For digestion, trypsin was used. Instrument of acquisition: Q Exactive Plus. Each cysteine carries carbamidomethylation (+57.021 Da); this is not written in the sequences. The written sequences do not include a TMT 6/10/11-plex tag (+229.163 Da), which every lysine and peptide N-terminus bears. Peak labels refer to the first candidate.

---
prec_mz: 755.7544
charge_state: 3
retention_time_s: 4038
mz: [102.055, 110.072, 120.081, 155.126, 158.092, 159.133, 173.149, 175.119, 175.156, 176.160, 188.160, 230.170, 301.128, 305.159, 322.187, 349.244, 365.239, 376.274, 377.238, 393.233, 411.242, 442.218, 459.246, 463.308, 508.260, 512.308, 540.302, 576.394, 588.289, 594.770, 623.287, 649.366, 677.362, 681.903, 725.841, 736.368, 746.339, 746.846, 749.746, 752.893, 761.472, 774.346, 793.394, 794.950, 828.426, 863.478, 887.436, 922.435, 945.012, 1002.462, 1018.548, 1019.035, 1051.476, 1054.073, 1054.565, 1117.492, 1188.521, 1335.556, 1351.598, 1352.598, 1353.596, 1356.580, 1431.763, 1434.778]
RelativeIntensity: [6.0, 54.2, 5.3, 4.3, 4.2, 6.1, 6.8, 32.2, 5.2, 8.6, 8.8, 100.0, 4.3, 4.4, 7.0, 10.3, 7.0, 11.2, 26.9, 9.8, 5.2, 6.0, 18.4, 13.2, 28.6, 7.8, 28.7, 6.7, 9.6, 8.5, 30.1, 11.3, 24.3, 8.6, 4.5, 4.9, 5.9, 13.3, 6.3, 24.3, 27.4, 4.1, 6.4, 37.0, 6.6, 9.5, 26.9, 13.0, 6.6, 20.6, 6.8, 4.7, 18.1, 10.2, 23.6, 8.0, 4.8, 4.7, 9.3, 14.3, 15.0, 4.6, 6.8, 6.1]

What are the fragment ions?
376.274 → y1
463.308 → y2
576.394 → y3
761.472 → y5
681.903 → y8(2+)
794.950 → y10(2+)
863.478 → y11(2+)
945.012 → y12(2+)
377.238 → b1
540.302 → b2
677.362 → b3
752.893 → b8(2+)
349.244 → a1
512.308 → a2
649.366 → a3
749.746 → precursor-18(3+)
828.426 → internal-PEKED
102.055 → E immonium
110.072 → H immonium
120.081 → F immonium
230.170 → tag ion

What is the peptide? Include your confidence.
FYHPEKEDGQLSK
How sure: 99%

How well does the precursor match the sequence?
We calculate m/z 755.7543, so the error is +0.2 ppm.

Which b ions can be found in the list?
b1, b2, b3 and b8.

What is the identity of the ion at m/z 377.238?
What appears at m/z 377.238 is b1, namely the first residue (F), charge 1+.